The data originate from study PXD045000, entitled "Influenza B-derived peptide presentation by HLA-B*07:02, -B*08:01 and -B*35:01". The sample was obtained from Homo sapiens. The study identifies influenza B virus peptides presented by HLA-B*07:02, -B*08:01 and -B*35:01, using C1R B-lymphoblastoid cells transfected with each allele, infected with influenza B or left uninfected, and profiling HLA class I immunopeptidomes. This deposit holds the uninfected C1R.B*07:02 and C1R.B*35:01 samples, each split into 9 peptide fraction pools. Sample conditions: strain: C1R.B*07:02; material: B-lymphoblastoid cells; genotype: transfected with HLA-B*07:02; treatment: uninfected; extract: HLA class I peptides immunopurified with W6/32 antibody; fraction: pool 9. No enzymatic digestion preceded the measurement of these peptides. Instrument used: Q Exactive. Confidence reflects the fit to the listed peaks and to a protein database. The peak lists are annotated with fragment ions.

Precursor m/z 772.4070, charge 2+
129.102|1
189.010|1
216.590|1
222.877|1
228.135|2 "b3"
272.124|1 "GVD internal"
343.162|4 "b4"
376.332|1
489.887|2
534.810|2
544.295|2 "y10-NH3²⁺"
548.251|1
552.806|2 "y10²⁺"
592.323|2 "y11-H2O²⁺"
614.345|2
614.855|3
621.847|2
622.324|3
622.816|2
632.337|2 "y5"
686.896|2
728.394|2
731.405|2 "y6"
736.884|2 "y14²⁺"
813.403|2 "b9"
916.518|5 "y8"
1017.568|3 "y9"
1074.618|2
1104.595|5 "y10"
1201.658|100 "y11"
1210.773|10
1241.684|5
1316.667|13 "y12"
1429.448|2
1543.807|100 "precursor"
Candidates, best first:
1. AGVDPSTGKVQLTRD	99%
Elemental formula: C64H110N20O24
Share of listed intensity explained: 85%
Backbone bonds with an ion: 8 of 14
Protein match: Synaptotagmin-11 (SYT11, Q9BT88)
Protein positions: 266-280
Order not shown by the fragments: G2-V3, G8-K9, Q11-D15